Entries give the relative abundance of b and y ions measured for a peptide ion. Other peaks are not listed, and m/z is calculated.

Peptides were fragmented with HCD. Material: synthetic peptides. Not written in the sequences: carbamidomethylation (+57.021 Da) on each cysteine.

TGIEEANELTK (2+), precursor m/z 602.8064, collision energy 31
147.113	17	y1
159.076	24	b2
248.160	16	y2
272.160	30	b3
361.245	10	y3
401.203	11	b4
467.230	3	y8 2+
490.287	4	y4
523.772	9	y9 2+
530.246	4	b5
601.283	3	b6
604.330	15	y5
675.367	39	y6
804.410	62	y7
844.368	3	b8
933.452	100	y8
1046.536	10	y9
1103.558	6	y10

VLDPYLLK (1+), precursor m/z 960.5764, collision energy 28
147.113	2	y1
213.160	1	b2
260.197	3	y2
328.187	4	b3
373.281	11	y3
425.239	2	b4
536.344	3	y4
588.303	13	b5
633.397	100	y5
701.387	30	b6
748.424	9	y6
814.471	16	b7
861.508	2	y7

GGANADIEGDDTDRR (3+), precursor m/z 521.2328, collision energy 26
115.050	6	b2
166.114	4	y2 2+
175.119	1	y1
186.087	21	b3
274.151	2	y4 2+
300.130	7	b4
331.220	8	y2
331.664	5	y5 2+
371.167	6	b5
389.178	1	y6 2+
417.689	14	y7 2+
482.210	29	y8 2+
486.194	1	b6
538.752	49	y9 2+
547.295	2	y4
596.265	100	y10 2+
599.278	1	b7
631.784	76	y11 2+
662.322	1	y5
688.805	66	y12 2+
694.290	4	b14 2+
724.324	12	y13 2+
728.321	1	b8
752.835	1	y14 2+
834.370	1	y7
1231.471	1	b13

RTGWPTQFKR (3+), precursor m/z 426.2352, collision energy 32
158.092	1	b3 2+
175.119	19	y1
225.645	2	y3 2+
251.132	8	b4 2+
258.156	2	b2
289.674	1	y4 2+
299.658	2	b5 2+
303.214	8	y2
315.178	20	b3
340.198	2	y5 2+
350.182	2	b6 2+
388.724	9	y6 2+
414.212	1	b7 2+
450.282	32	y3
501.257	100	b4
551.793	1	b9 2+
560.799	1	y9 2+
578.341	41	y4
598.310	1	b5
679.389	35	y5
699.357	5	b6
776.441	15	y6
827.416	1	b7

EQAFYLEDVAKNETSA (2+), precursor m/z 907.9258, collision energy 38
177.087	24	y2
258.108	100	b2
278.135	9	y3
329.146	79	b3
476.214	13	b4
521.220	31	y5
649.315	44	y6
720.352	24	y7
819.421	8	y8
934.448	7	y9
1063.490	9	y10
1176.574	4	y11
1339.638	3	y12
1486.706	2	y13

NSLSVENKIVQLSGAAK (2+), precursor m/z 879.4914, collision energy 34
147.113	100	y1
202.082	62	b2
218.150	35	y2
315.166	98	b3
346.208	38	y4
402.198	28	b4
433.241	61	y5
546.325	38	y6
629.362	47	y12 2+
674.383	32	y7
722.412	27	y14 2+
773.452	77	y8
872.447	43	b8
886.536	58	y9
985.531	28	b9
1128.674	29	y11
1257.716	60	y12
1356.785	32	y13
1443.817	57	y14

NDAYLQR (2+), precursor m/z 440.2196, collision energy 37
175.119	100	y1
230.077	57	b2
301.114	11	b3
303.178	42	y2
416.262	82	y3
579.325	88	y4
650.362	66	y5
765.389	26	y6